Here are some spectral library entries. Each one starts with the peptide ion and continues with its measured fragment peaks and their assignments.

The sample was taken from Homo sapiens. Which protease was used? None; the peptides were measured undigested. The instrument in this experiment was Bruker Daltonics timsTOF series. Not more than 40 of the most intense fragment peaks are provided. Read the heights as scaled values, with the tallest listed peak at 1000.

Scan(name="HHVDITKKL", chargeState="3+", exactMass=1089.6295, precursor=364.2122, Mz=[257.190, 260.191, 275.118, 276.177, 328.183, 334.143, 352.155, 356.176, 358.241, 370.273, 374.183, 376.218, 380.147, 388.290, 411.741, 420.748, 465.239, 471.203, 475.237, 477.787, 479.256, 489.216, 489.330, 515.174, 521.286, 566.291, 575.318, 602.300, 602.421, 604.362, 675.349, 685.334, 694.386, 703.342, 703.430, 717.447, 771.444, 1149.588, 1468.641, 1618.279], rel=[67, 223, 253, 56, 72, 88, 308, 261, 93, 63, 58, 96, 53, 100, 47, 115, 102, 89, 45, 75, 80, 1000, 408, 153, 46, 48, 55, 262, 156, 97, 47, 70, 72, 69, 56, 173, 55, 96, 72, 70], assignment=["int(KK)", "y2", "b2", "", "int(VDI)", "", "int(HVD)", "b3-H2O", "int(TKK)", "y3-H2O", "b3", "", "", "y3", "", "", "int(HVDI)", "b4-H2O", "", "", "", "b4", "y4", "", "", "", "", "b5", "y5", "", "a6", "b6-H2O", "", "b6", "", "y6", "", "", "", ""])
Est. probability: 0.99

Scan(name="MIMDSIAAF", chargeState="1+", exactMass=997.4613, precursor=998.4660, Mz=[316.133, 334.106, 387.184, 402.186, 429.176, 431.179, 447.187, 483.243, 491.201, 500.214, 514.237, 516.279, 518.224, 532.240, 534.211, 543.282, 550.231, 557.241, 560.219, 561.234, 570.292, 578.231, 586.287, 589.255, 613.295, 631.312, 645.306, 649.261, 663.317, 669.334, 673.302, 684.331, 691.315, 702.314, 720.308, 734.356, 744.342, 762.349, 816.371, 833.383], rel=[299, 256, 405, 143, 386, 226, 447, 152, 214, 373, 160, 140, 571, 184, 149, 267, 159, 166, 900, 292, 222, 721, 264, 218, 147, 349, 391, 294, 435, 143, 426, 255, 229, 1000, 216, 199, 168, 171, 169, 163], assignment=["", "int(MDS)", "int(DSIA)", "", "", "", "int(IMDS)", "", "b4", "", "", "", "", "", "", "", "a5", "", "b5-H2O", "", "", "b5", "", "", "", "", "", "", "a6", "", "b6-H2O", "", "b6", "", "", "a7", "b7-H2O", "b7", "", "b8"])
Est. probability: 0.99

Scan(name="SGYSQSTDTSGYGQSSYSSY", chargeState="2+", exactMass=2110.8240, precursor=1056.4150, Mz=[269.112, 356.138, 424.200, 425.181, 505.204, 523.211, 606.236, 610.239, 675.263, 693.271, 697.277, 788.299, 821.332, 826.321, 878.353, 916.342, 927.367, 1014.395, 1041.416, 1054.383, 1058.529, 1061.835, 1071.411, 1098.434, 1100.425, 1185.460, 1216.478, 1234.481, 1402.535, 1419.551, 1508.549, 1719.644, 1738.675, 1825.701, 1843.711, 1912.715, 2075.798, 2093.793, 2111.852, 2365.811], rel=[180, 234, 557, 187, 153, 426, 223, 298, 152, 502, 184, 150, 275, 695, 1000, 168, 451, 483, 191, 188, 186, 160, 152, 465, 156, 472, 147, 466, 298, 459, 157, 205, 225, 164, 225, 325, 318, 754, 747, 154], assignment=["y2", "y3", "", "", "b5-H2O", "b5", "y5", "b6", "y6-H2O", "y6", "", "", "y7", "b8", "y8", "", "b9", "b10", "y9", "b11-NH3", "", "", "b11", "y10", "", "y11", "b12-H2O", "b12", "b14-NH3", "b14", "", "", "b17-H2O", "b18-H2O", "b18", "b19-H2O", "", "", "", ""])
Est. probability: 0.99